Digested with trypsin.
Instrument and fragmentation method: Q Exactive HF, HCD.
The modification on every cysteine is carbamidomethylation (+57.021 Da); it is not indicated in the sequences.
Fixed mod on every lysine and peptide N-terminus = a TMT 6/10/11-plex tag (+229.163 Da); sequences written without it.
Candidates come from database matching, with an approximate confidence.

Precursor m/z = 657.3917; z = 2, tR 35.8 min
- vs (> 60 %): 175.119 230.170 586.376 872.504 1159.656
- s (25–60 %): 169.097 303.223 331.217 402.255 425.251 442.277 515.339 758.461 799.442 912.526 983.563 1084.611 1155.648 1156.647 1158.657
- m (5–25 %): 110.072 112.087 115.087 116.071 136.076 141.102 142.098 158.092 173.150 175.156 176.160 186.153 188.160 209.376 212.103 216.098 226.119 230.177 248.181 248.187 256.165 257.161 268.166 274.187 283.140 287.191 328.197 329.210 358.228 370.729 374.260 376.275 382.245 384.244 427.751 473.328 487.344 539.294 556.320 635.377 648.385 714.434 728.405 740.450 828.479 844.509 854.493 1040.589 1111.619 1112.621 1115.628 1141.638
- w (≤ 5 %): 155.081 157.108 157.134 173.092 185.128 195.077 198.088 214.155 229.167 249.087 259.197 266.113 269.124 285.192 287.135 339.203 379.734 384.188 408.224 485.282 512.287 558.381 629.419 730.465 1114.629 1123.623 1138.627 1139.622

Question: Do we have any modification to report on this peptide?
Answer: No, there is none to report.

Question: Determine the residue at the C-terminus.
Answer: R (arginine).

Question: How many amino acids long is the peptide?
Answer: Number of residues: 11.

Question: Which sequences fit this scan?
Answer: TALAATNPAVR
Match confidence: secure, 99%

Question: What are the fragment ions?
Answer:
ion	m/z
whole tag	230.170
y1	175.119
b4	586.376
b7	872.504
b3	515.339
b2	402.255
y4-NH3	425.251
b1	331.217
y10	983.563
y4	442.277
y8	799.442
b6	758.461
internal PA	169.097
a1	303.223
y9	912.526
b6-H2O	740.450
y2-NH3	257.161
internal PAV	268.166
y7	728.405
y5-NH3	539.294
y1-NH3	158.092
b7-H2O	854.493
a2	374.260
a3	487.344
internal PA-CO	141.102
internal NP	212.103
internal NPA	283.140
y5	556.320
internal TN	216.098
y2	274.187
a7	844.509
b9	1040.589
b2-H2O	384.244
imm(R-NH3)	112.087
y3-NH3	328.197
precursor-H2O^2	648.385
internal ALA	256.165
internal ATNP	384.188
internal ATN-H2O	269.124
internal AL	185.128
internal AT-H2O	155.081
internal ATN	287.135
y1-H2O	157.108
internal TN-H2O	198.088
a6	730.465
internal AT	173.092
a4	558.381
internal AL-CO	157.134

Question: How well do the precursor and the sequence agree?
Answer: Against the calculated m/z of 657.3906, the error is +1.7 ppm.

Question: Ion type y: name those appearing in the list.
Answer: y1, y2, y4, y5, y7, y8, y9 and y10.

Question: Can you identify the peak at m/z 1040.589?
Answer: At m/z 1040.589: b9, corresponding to the first 9 residues (TALAATNPA), charge 1+.

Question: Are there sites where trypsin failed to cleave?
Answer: Missed sites: 0.